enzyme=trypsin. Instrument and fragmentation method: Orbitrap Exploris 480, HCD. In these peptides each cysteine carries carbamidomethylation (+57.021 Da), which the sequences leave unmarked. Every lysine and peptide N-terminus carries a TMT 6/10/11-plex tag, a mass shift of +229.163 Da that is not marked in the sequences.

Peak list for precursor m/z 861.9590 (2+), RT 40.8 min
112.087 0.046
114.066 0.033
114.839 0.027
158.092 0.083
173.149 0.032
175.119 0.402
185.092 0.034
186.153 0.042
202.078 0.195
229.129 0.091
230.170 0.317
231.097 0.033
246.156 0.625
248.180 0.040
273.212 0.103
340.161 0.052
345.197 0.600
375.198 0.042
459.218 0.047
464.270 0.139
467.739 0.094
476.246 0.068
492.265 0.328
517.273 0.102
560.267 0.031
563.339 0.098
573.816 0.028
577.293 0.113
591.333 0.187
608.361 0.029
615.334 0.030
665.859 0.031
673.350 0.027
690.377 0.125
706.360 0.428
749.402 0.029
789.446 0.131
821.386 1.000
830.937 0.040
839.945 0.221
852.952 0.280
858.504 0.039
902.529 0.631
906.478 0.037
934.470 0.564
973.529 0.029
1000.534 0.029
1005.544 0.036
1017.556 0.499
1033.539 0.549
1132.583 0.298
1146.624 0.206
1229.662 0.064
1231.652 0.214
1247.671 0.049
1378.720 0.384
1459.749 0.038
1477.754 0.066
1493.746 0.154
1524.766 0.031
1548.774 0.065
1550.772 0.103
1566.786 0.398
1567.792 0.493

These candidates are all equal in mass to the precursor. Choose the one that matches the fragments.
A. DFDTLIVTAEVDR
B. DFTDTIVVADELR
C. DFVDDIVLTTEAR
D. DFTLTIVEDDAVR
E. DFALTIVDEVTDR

Select C (DFVDDIVLTTEAR).

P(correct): 0.99
Annotation: 112.087 -> immonium R-NH3, 158.092 -> y1-NH3, 175.119 -> y1, 229.129 -> y2-NH3, 230.170 -> tag ion, 231.097 -> int. TE, 246.156 -> y2, 345.197 -> b1, 375.198 -> y3, 459.218 -> y4-NH3, 464.270 -> a2, 476.246 -> y4, 492.265 -> b2, 560.267 -> y5-NH3, 563.339 -> a3, 577.293 -> y5, 591.333 -> b3, 673.350 -> y6-NH3, 690.377 -> y6, 706.360 -> b4, 789.446 -> y7, 821.386 -> b5, 852.952 -> precursor-H2O++, 902.529 -> y8, 906.478 -> a6, 934.470 -> b6, 1000.534 -> y9-NH3, 1005.544 -> a7, 1017.556 -> y9, 1033.539 -> b7, 1132.583 -> y10, 1146.624 -> b8, 1229.662 -> b9-H2O, 1231.652 -> y11, 1247.671 -> b9, 1378.720 -> y12, 1459.749 -> b11-H2O, 1477.754 -> b11